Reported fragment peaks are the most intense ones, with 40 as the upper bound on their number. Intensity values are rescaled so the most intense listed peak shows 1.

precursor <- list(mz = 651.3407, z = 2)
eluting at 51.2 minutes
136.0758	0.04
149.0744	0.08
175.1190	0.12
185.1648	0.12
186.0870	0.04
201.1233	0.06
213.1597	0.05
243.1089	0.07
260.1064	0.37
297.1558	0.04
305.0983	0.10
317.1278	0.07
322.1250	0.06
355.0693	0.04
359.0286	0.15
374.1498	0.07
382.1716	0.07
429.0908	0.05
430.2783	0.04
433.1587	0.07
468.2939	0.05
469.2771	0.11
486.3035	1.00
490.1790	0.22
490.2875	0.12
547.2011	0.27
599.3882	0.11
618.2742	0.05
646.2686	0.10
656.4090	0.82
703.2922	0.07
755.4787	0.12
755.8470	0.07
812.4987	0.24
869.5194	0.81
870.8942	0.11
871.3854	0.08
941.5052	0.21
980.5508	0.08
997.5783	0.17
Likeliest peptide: [Acetyl]-MMQGGVGIPTIR, 99%
Elemental formula: C55H96N16O16S2 | Theoretical neutral mass: 1300.6632 Da | Precursor error: +2.8 ppm | Share of listed intensity explained: 81% | Backbone bonds with an ion: 8 of 11 | Protein match: Casein kinase I isoform delta (CSNK1D, P48730) | Species: Homo sapiens | Measured neutral mass: 1300.667 Da | Residues the ladder does not order: M1-M2, P9-I11
Identified fragments:
175.1190 y1
486.3035 y4
599.3882 y5
656.4090 y6
755.4787 y7
812.4987 y8
869.5194 y9
997.5783 y10
305.0983 b2
433.1587 b3
490.1790 b4
547.2011 b5
646.2686 b6
703.2922 b7
468.2939 y4-H2O
469.2771 y4-NH3
980.5508 y10-NH3
490.2875 y10-H2O++
618.2742 a6
186.0870 internal-QG
243.1089 internal-QGG
260.1064 internal-MQ
317.1278 internal-MQG
374.1498 internal-MQGG

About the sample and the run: Origin (species): Homo sapiens. The proteins underwent trypsin digestion. Fragmentation = HCD.